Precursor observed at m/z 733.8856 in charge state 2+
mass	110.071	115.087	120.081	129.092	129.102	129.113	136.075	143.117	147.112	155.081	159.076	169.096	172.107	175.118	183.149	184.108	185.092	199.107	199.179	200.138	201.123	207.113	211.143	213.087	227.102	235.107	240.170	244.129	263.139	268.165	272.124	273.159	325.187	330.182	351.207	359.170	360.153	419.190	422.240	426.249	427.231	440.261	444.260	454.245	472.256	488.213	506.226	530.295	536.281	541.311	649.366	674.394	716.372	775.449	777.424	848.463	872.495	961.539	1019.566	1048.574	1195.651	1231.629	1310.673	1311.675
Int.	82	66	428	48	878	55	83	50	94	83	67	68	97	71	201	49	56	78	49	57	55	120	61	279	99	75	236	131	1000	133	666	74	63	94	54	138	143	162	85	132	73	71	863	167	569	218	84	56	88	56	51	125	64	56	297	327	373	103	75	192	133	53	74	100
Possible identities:
1. (+57.02)-VDFSLAGALNAGFK	0.85
2. other	0.15
Mods: carbamidomethylation on the N-terminus
Elemental formula: C67H103N17O20
Monoisotopic mass: 1465.7565 Da
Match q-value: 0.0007
From protein: Glial fibrillary acidic protein (GFAP, P14136)
Residues whose order the peaks leave open: G7-A8, G12-F13
Ion assignments:
* 120.081 = immonium F
* 129.102 = a1
* 147.112 = y1
* 244.129 = a2
* 272.124 = b2
* 351.207 = y3
* 419.190 = b3
* 422.240 = y4
* 488.213 = b4-H2O
* 506.226 = b4
* 536.281 = y5
* 649.366 = y6
* 777.424 = y8
* 848.463 = y9
* 961.539 = y10
* 1048.574 = y11
* 1195.651 = y12
* 1310.673 = y13
* 1311.675 = y13 iso1

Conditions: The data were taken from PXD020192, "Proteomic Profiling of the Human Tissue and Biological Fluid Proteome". The analysed material came from Homo sapiens. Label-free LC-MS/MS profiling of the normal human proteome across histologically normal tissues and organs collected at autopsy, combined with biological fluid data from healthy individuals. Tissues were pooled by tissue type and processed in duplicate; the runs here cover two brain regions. Recorded for this sample: material: medulla oblongata; clinical group: normal. Proteolysis was carried out with trypsin. How were the spectra acquired? On Q Exactive HF, using HCD.